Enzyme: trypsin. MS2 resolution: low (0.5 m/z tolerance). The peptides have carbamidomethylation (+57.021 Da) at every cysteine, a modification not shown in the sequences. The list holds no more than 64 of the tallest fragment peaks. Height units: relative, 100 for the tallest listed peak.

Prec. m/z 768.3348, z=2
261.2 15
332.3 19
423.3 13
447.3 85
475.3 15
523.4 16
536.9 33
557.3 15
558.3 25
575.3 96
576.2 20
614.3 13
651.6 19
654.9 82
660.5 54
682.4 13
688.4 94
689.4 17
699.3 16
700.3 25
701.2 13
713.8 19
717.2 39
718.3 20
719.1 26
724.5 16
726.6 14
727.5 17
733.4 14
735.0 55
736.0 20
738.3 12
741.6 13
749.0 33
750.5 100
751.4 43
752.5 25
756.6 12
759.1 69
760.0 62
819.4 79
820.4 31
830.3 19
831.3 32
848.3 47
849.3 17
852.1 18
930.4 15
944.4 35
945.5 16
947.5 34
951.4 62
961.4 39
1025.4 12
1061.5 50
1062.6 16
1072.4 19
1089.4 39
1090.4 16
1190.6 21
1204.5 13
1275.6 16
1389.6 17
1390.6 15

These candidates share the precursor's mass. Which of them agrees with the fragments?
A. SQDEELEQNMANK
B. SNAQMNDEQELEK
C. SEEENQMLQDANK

Chosen: C (SEEENQMLQDANK).

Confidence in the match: firm, 99%
Annotated peaks: y2 at 261.2 | y3 at 332.3 | y4 at 447.3 | y5 at 575.3 | y6 at 688.4 | y7 at 819.4 | y8 at 947.5 | y9 at 1061.5 | y10 at 1190.6 | y11++ at 660.5 | b4 at 475.3 | b6 at 717.2 | b7 at 848.3 | b8 at 961.4 | b9 at 1089.4 | b10 at 1204.5 | b11 at 1275.6 | b12 at 1389.6 | y5-H2O at 557.3 | y5-NH3 at 558.3 | y8-NH3 at 930.4 | b6-H2O at 699.3 | b6-NH3 at 700.3 | b7-H2O at 830.3 | b7-NH3 at 831.3 | b8-NH3 at 944.4 | b9-NH3 at 1072.4 | precursor-H2O++ at 759.1 | y5 M+1 at 576.2 | y6 M+1 at 689.4 | b6-NH3 M+1 at 701.2 | b6 M+1 at 718.3 | y7 M+1 at 820.4 | b7 M+1 at 849.3 | b8-NH3 M+1 at 945.5 | y9 M+1 at 1062.6 | b9 M+1 at 1090.4 | b12 M+1 at 1390.6